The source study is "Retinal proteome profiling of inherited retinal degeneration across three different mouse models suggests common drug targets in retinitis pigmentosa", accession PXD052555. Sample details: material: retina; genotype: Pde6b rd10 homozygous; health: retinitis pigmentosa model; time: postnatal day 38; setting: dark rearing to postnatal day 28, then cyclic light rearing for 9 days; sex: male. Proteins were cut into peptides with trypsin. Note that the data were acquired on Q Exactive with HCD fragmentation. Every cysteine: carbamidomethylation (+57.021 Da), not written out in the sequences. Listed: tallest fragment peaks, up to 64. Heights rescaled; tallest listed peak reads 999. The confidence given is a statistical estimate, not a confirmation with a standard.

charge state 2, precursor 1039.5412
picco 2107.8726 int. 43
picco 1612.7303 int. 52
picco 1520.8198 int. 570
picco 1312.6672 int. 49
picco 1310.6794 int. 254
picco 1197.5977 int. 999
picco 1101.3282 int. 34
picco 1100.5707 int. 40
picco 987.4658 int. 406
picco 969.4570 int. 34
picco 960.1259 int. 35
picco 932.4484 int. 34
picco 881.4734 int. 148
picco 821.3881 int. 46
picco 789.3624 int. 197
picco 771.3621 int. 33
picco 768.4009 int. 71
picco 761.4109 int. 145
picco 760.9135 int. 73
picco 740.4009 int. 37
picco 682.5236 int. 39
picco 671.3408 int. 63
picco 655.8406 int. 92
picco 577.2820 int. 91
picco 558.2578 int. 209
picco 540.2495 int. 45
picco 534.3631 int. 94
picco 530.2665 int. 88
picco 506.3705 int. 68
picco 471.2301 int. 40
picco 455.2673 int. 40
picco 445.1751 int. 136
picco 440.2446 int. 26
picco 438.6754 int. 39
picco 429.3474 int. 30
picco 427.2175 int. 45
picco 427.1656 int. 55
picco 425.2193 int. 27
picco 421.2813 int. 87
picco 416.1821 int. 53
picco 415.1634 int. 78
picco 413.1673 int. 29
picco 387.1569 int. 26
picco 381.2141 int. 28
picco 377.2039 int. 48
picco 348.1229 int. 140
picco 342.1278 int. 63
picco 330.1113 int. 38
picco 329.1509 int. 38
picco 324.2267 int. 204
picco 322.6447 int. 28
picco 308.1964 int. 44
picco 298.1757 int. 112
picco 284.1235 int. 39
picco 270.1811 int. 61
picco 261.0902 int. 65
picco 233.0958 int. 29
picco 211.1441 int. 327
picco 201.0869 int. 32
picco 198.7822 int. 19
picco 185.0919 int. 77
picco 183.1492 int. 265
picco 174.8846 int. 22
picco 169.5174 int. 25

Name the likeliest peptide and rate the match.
{"MESPIPILPLPTPDAETEK": "firm"}

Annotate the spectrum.
183.1492: int(PI-CO) | 185.0919: int(SP) | 201.0869: int(AE) | 211.1441: int(PI) | 233.0958: a2 | 261.0902: b2 | 284.1235: int(PDA) | 298.1757: int(SPI) | 308.1964: int(PIP) | 324.2267: int(IPI) | 330.1113: b3-H2O | 348.1229: b3 | 377.2039: y3 | 413.1673: int(PDAE) | 421.2813: int(PIPI) | 427.1656: b4-H2O | 427.2175: int(ESPI) | 445.1751: b4 | 530.2665: a5 | 534.3631: int(PIPIL) | 540.2495: b5-H2O | 558.2578: b5 | 577.2820: y5 | 655.8406: y12^2 | 740.4009: a7 | 760.9135: y14^2 | 768.4009: b7 | 789.3624: y7 | 881.4734: b8 | 969.4570: y9-H2O | 987.4658: y9 | 1197.5977: y11 | 1310.6794: y12 | 1520.8198: y14

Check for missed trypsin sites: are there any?
Zero.

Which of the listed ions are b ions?
b2, b3, b4, b5, b7 and b8.

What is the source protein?
Septin-5 (Septin5, Q9Z2Q6), residues 325 to 343; it is shared, with other genes numbering 1.